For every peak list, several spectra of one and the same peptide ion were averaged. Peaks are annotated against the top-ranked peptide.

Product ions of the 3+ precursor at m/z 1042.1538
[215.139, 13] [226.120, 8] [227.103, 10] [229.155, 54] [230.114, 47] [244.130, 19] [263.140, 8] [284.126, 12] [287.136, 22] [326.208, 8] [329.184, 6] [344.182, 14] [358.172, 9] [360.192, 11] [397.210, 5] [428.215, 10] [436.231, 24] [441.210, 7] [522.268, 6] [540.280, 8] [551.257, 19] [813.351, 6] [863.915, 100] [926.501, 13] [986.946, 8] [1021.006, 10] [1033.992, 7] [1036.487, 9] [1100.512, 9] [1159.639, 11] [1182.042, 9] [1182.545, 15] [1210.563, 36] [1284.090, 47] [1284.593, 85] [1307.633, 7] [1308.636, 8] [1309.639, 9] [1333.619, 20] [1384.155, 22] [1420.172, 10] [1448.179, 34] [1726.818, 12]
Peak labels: y14++ 863.915, y21++ iso1 1284.593, b2 230.114, y21++ 1284.090, y20++ 1210.563, y25++ 1448.179, y3 436.231, y23++ 1384.155, b3 287.136, y22++ 1333.619, y4 551.257, y19++ iso1 1182.545, y14 1726.818, int. PE 227.103, y18++ 1100.512, b4 358.172, y19++ 1182.042, y17++ 1036.487, y16++ 986.946, b6-H2O 540.280, b5-H2O 441.210, b19-NH3++ 1033.992, int. GATV 329.184, y6 813.351
Candidates:
- TQGATVFGYQVMDPERFGVVEFDDNFR: very strong, 99%
Modified residues: none; Molecular formula: C140H202N36O44S; Intensity explained: 71%; Bonds covered: 14 of 26; Residues whose order the peaks leave open: T1-Q2, M12-D13, P14-E21, F22-D23, N25-R27

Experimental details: Organism: Escherichia coli. MS/MS fragmentation: HCD.